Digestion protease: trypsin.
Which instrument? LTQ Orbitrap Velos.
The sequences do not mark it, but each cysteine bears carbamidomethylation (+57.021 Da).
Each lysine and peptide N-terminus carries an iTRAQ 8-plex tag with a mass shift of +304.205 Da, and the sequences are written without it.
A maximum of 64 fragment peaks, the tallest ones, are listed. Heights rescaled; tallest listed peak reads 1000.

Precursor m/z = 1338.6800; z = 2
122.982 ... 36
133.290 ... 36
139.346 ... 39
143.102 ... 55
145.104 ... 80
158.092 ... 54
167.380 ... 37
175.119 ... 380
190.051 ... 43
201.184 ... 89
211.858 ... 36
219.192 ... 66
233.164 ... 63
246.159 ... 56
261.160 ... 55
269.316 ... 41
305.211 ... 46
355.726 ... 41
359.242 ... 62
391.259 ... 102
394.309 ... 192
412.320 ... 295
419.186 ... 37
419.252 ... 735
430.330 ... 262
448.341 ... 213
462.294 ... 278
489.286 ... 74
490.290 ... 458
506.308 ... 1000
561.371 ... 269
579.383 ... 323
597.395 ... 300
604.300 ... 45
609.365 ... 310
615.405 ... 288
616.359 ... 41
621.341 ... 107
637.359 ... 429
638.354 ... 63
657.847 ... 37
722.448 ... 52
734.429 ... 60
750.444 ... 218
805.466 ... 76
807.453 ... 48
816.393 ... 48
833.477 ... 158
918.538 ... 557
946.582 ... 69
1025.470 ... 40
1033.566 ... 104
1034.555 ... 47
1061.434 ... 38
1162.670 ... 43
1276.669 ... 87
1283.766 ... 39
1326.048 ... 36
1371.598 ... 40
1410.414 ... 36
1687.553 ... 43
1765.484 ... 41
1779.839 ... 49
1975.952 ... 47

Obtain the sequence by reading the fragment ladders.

The neutral mass of the precursor (m/z 1338.6800, 2+) is 2675.345 Da.

y ions, from the C-terminus, starting at water plus a proton (19.018):
y1 175.119: +156.101 = R
y2 246.159: +71.040 = A
y3 359.242: +113.083 = L/I
y4 506.308: +147.066 = F
y5 621.341: +115.033 = D
y6 734.429: +113.088 = L/I
y7 805.466: +71.037 = A
y8 918.538: +113.072 = L/I
y9 1033.566: +115.028 = D
y11 1276.669: +243.103 = possibly D + Q, or E + N, or G + W (order not shown)
Remainder from the last y ion to MH+: 1399.68 = a gap of unknown composition

b ladder as read from the N-terminus, with a proton (1.007) as the base:
b1 419.252: +418.245 = N with the terminal +304.21
b2 490.290: +71.038 = A
b3 637.359: +147.069 = F
b4 750.444: +113.085 = L/I

The complement of y 1276.669 lies 650.25 from b 750.444: a gap of unknown composition

Partial sequence: NAFL(650.25 Da)(243.103 Da)DLALDFLAR. L stands for leucine or isoleucine, which have the same mass.

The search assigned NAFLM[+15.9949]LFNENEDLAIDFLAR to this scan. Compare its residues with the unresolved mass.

Gap 650.25 -> M[+15.9949]LFNE (650.273)
Gap 243.103 -> NE (243.086)
Total: 2675.357 Da calculated, 2675.345 Da from the precursor.

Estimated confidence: 0.99
Annotated peaks: y1 175.119 | y2 246.159 | y3 359.242 | y4 506.308 | y5 621.341 | y6 734.429 | y7 805.466 | y8 918.538 | y9 1033.566 | y11 1276.669 | b1 419.252 | b2 490.290 | b3 637.359 | b4 750.444 | y1-NH3 158.092 | y4-NH3 489.286 | y5-NH3 604.300 | b5-CH4SO 833.477 | a1 391.259 | a2 462.294 | a3 609.365 | a4 722.448 | internal FL-CO 233.164 | internal FL 261.160 | whole tag 305.211